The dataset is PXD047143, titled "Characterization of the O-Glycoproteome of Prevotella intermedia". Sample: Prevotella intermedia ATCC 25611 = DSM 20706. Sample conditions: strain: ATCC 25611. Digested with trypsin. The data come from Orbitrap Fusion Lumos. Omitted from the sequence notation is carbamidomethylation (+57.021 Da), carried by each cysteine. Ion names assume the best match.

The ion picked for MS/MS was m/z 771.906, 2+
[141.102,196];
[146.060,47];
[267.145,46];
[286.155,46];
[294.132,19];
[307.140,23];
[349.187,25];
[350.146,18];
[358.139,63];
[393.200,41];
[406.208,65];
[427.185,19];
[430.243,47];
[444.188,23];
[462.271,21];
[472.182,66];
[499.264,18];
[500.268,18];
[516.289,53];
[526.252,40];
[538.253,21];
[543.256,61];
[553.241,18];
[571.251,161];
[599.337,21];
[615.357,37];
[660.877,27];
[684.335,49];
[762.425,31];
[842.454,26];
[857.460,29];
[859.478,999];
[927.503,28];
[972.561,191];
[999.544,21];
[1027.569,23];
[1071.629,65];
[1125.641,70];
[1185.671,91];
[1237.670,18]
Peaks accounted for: no ion series assigned
Shortlist: unidentified